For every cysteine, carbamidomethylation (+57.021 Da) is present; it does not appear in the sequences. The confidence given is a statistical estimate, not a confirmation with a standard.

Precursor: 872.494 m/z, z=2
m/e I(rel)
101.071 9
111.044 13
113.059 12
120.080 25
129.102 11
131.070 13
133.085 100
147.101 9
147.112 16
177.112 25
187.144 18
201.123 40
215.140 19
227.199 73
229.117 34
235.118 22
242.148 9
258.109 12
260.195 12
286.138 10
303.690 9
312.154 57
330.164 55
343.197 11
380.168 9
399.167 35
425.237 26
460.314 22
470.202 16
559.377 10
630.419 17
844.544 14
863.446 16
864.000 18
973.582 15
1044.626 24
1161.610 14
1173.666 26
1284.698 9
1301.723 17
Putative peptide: DITLQEAETIAVSILK (uncertain) / DLTLQEAETIAVSILK (uncertain)
These differ only by I and L, which have the same mass.
Neutral mass: 1742.973 Da
Interpreted peaks for the leading candidate: 312.154 [b3-H2O], 330.164 [b3], 201.123 [a2], 229.117 [b2], 425.237 [b4-H2O], 1173.666 [y11], 1044.626 [y10], 460.314 [y4], 215.140 [IT internal], 187.144 [IT-CO internal], 630.419 [y6], 1301.723 [y12], 147.112 [y1], 973.582 [y9], 844.544 [y8], 258.109 [QE internal], 260.195 [y2], 129.102 [y1-H2O], 343.197 [TLQ internal], 559.377 [y5], 1284.698 [y12-NH3], 101.071 [immonium Q], 242.148 [LQ internal]

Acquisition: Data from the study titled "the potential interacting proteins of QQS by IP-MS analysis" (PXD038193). The specimen is from Arabidopsis thaliana. Conditions of this sample: material: anthers; time: flower stage 12-15; genotype: QQS overexpression (35S:QQS-Flag); extract: anti-FLAG immunoprecipitation. For digestion, trypsin was used. Acquisition details: instrument LTQ, fragmentation HCD.